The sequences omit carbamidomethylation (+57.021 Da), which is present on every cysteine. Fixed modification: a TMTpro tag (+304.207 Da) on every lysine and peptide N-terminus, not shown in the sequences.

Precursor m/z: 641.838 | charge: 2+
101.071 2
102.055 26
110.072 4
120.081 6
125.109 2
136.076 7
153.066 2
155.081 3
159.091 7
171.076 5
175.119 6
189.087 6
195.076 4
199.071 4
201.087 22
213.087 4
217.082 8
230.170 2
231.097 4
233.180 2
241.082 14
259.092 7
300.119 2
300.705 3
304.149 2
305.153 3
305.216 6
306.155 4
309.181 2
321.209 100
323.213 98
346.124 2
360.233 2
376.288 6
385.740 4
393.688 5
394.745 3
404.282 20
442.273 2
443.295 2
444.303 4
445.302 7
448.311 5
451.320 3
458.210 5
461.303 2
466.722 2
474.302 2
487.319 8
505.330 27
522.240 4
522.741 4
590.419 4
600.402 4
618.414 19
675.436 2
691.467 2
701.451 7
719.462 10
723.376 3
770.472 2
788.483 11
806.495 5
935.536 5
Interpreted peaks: 505.330 is b2+, 102.055 is imm(E), 201.087 is y2-H2O+, 404.282 is b1+, 618.414 is b3+, 788.483 is b5-H2O+, 719.462 is b4+, 487.319 is b2-H2O+, 701.451 is b4-H2O+, 305.216 is tag ion, 376.288 is a1+, 935.536 is b6+, 806.495 is b5+, 600.402 is b3-H2O+, 590.419 is a3+, 691.467 is a4+, 346.124 is int SEE
Peptide call: VTLTSEEEA (confidence 0.99)
Monoisotopic mass: 1281.6625 Da
Bond coverage: 6 of 8
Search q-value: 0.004
Protein: L-lactate dehydrogenase A chain (LDHA, P00338)
Location: 306-314
Organism: Homo sapiens
Precursor neutral mass: 1281.661 Da
Cleavage: one end was not made by the enzyme
Stretches of unproven order: E7-A9

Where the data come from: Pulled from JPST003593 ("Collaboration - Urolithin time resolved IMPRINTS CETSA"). The sample was sourced from Homo sapiens. Time-resolved IMPRINTS-CETSA was used to profile changes in protein thermal stability and abundance in HEK293 cells treated with urolithin. Cells from three biological replicates treated with DMSO or urolithin for 30 min, 2 h, 6 h and 12 h were heated and multiplexed with TMT16 labels, and each multiplex was fractionated before LC-MS. HEK293 cells treated, heat-challenged (IMPRINTS-CETSA), soluble proteins digested, TMT16-labelled, pooled and fractionated offline; fractions analysed by LC-MS/MS on a Q Exactive. Sample conditions: strain: HEK293; material: cells; fraction: 2. Proteins were proteolysed with trypsin. The mass spectrometer used was Q Exactive, with HCD as the fragmentation method.